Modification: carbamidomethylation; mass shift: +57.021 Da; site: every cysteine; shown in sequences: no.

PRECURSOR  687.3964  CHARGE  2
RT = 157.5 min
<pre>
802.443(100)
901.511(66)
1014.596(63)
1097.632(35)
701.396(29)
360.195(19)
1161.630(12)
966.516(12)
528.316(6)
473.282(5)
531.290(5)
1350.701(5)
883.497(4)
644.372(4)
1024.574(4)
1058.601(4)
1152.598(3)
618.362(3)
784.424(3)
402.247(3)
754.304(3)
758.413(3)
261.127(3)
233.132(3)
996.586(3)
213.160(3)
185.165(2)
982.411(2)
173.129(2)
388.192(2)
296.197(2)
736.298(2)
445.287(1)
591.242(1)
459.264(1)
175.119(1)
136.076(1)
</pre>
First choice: LVM[Oxidation]LVTGIENIR, 0.99
Precursor error: +2.5 ppm; Share of listed intensity explained: 87%; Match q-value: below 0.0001; Protein: asparagine--tRNA ligase (BN1205_017780, B9Q605); Location: 651-662; Neutral mass: 1372.778 Da
What each peak is:
175.12: y1
185.17: a2
213.16: b2
233.13: M[Oxidation]L-CO internal
261.13: M[Oxidation]L internal
296.20: b3-CH4SO
360.20: b3
402.25: y3
445.29: a4
459.26: VM[Oxidation]LV internal
473.28: b4
531.29: y4
644.37: y5
701.40: y6
802.44: y7
883.50: y8-H2O
901.51: y8
996.59: y9-H2O
1014.60: y9
1097.63: y10-CH4SO
1161.63: y10

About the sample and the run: The study covers Homo sapiens and Toxoplasma gondii RH. Recorded for this sample: strain: RH AP2XII-1 mAID / AP2XI-2 mAID; material: infected human foreskin fibroblast cells; genotype: AP2XII-1 and AP2XI-2 conditional double knockdown (auxin-inducible degron); treatment: indole-3-acetic acid (AP2 depletion); time: 48 h; medium: DMEM with 10% fetal bovine serum. The enzyme used for digestion was trypsin. Instrument: Q Exactive HF.